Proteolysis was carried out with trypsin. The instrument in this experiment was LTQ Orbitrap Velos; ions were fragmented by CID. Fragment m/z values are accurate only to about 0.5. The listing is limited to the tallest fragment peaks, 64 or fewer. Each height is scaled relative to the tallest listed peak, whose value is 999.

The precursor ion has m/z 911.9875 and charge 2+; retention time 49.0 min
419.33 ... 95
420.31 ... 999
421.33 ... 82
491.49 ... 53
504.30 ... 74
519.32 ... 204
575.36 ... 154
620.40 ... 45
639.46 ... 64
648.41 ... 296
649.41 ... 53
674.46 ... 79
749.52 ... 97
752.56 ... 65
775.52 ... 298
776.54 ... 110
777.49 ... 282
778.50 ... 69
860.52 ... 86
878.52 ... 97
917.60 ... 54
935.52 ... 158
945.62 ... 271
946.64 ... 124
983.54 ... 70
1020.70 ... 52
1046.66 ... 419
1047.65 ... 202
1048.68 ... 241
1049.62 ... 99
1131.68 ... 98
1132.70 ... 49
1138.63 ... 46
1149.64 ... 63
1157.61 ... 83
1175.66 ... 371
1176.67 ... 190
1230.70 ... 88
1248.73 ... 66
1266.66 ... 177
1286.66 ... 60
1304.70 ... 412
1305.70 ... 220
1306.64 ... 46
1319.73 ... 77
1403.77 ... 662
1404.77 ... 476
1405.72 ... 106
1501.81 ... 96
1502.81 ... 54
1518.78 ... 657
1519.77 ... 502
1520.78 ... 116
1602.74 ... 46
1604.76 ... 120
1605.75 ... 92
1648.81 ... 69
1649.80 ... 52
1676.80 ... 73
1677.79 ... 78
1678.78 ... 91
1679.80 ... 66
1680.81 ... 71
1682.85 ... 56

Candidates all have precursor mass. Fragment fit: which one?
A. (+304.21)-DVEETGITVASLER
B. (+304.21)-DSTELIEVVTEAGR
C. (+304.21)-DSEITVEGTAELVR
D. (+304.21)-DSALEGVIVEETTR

Option A: (+304.21)-DVEETGITVASLER. Matched b and y ions stand at 21 for A, 5 for B, 4 for C and 5 for D.

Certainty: high
Peaks accounted for:
b1	420.31
y13	1403.77
y13 iso1	1404.77
y10	1046.66
y12	1304.70
y11	1175.66
y7	775.52
b3	648.41
b4	777.49
y9	945.62
b7	1048.68
y12 iso1	1305.70
b2	519.32
y10 iso1	1047.65
y11 iso1	1176.67
b6	935.52
y5	575.36
y9 iso1	946.64
y7 iso1	776.54
b7 iso1	1049.62
b8-H2O	1131.68
a4	749.52
b5	878.52
b12-H2O	1501.81
b9-H2O	1230.70
b5-H2O	860.52
y11-H2O	1157.61
b1 iso1	421.33
y6	674.46
b10	1319.73
y4	504.30
b13	1648.81
b4 iso1	778.50
b9	1248.73
b8	1149.64
y12-H2O	1286.66
b6-H2O	917.60
b12-H2O iso1	1502.81
a2	491.49
b3 iso1	649.41
b13 iso1	1649.80
a7	1020.70
b8-H2O iso1	1132.70
a3	620.40